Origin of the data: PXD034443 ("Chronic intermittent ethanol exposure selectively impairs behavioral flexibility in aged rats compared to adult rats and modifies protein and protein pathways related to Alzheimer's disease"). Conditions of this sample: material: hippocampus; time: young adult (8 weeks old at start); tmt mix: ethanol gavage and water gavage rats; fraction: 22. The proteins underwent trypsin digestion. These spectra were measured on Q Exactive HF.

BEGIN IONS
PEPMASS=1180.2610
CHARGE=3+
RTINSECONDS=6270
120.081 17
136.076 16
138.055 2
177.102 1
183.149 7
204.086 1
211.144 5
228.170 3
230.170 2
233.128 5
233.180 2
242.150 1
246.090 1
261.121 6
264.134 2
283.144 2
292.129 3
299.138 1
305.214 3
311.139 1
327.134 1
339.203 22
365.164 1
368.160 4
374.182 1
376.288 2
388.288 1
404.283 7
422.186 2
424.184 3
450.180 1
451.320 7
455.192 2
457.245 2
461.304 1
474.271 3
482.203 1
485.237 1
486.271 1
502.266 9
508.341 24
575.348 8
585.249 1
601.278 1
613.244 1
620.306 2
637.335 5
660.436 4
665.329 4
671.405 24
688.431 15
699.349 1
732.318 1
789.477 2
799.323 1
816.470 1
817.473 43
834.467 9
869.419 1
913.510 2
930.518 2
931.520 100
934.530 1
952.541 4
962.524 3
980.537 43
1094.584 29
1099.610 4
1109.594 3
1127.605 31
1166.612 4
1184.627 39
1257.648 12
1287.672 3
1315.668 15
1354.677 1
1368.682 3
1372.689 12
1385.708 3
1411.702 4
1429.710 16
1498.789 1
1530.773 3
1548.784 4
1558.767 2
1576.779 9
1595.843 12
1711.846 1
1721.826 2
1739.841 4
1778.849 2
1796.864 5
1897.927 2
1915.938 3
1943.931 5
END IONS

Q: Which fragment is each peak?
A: 451.320: y1 +K(+304.21), 508.341: y2 +G, 671.405: y3 +Y, 834.467: y4 +Y, 931.520: y5 +P, 1094.584: y6 +Y, 1257.648: y7 +Y, 1385.708: y8 +Q, 1498.789: y9 +L, 1595.843: y10 +P, 404.283: b1 +(+304.21)-V, 461.304: b2 +G, 575.348: b3 +N, 688.431: b4 +I, 817.473: b5 +E, 980.537: b6 +Y, 1127.605: b7 +F, 1184.627: b8 +G, 1315.668: b9 +M, 1372.689: b10 +G, 1429.710: b11 +G, 1576.779: b12 +F, 1739.841: b13 +Y, 1796.864: b14 +G, 1943.931: b15 +F, 1368.682: y8-NH3, 962.524: b6-H2O, 1109.594: b7-H2O, 1166.612: b8-H2O, 1354.677: b10-H2O, 1411.702: b11-H2O, 1558.767: b12-H2O, 1721.826: b13-H2O, 1778.849: b14-H2O, 376.288: a1, 660.436: a4, 789.477: a5, 952.541: a6, 1099.610: a7, 1287.672: a9, 1548.784: a12, 1711.846: a13, 1915.938: a15, 183.149: internal PL-CO, 211.144: internal PL, 233.128: internal YP-CO, 242.150: internal LQ, 246.090: internal GMG, 261.121: internal YP, 264.134: internal QY-CO, 283.144: internal YF-CO, 292.129: internal QY, 299.138: internal YY-CO, 311.139: internal YF, 327.134: internal YY, 339.203: internal PLQ, 368.160: internal YFG, 424.184: internal YYP, 455.192: internal QYY, 486.271: internal FPLQ, 502.266: internal PLQY, 665.329: internal PLQYY, 120.081: F immonium, 136.076: Y immonium, 305.214: tag ion

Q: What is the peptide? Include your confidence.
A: {"(+304.21)-VGNIEYFGMGGFYGFPLQYYPYYGK(+304.21)": "high"}

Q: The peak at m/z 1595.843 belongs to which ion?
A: At m/z 1595.843 the ion is y10, which denotes the last 10 residues (PLQYYPYYGK), charge 1+.

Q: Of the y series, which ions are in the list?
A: y1, y2, y3, y4, y5, y6, y7, y8, y9 and y10.

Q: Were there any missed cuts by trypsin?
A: No missed cleavages.

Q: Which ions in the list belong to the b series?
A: b1, b2, b3, b4, b5, b6, b7, b8, b9, b10, b11, b12, b13, b14 and b15.